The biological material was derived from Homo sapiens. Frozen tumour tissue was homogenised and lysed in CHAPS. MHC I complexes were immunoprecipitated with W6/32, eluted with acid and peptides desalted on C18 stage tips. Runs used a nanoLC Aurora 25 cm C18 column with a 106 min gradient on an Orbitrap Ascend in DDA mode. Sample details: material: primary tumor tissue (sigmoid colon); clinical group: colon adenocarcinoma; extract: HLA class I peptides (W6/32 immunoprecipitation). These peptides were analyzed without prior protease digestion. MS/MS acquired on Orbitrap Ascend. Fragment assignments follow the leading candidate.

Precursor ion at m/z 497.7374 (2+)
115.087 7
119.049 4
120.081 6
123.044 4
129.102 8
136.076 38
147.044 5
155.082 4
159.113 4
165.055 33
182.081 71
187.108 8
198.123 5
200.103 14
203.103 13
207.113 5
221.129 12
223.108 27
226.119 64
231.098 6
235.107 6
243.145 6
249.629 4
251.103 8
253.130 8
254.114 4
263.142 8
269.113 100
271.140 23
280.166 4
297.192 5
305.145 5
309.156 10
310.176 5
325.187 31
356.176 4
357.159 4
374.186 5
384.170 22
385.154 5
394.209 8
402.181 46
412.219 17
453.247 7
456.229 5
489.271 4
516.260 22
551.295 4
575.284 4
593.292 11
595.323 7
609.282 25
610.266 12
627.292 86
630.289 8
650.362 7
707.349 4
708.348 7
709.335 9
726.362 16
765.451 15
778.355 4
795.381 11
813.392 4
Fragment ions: y1 at 182.081, y2 at 269.113, y5 at 593.292, b2 at 200.103, b3 at 271.140, b4 at 402.181, b6 at 627.292, b7 at 726.362, b8 at 813.392, y2-H2O at 251.103, y5-H2O at 575.284, b3-H2O at 253.130, b3-NH3 at 254.114, b4-H2O at 384.170, b4-NH3 at 385.154, b6-H2O at 609.282, b6-NH3 at 610.266, b7-H2O at 708.348, b7-NH3 at 709.335, a3 at 243.145, a4 at 374.186, VS-CO internal at 159.113, VS internal at 187.108, PQ-CO internal at 198.123, PQ internal at 226.119, PQV internal at 325.187, MPQ internal at 357.159, PQVS internal at 412.219, MPQV internal at 456.229, imm Y at 136.076
Peptide: QAAMPQVSY - 0.99
Modifications: none
Theoretical neutral mass: 993.4590 Da
Backbone bonds with an ion: 6 of 8
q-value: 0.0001
Source protein: Paraneoplastic antigen Ma1 (PNMA1, Q8ND90)
Location: 40-48
Species: Homo sapiens
Neutral mass: 993.460 Da
Order taken from the database: Q1-A2, P5-Q6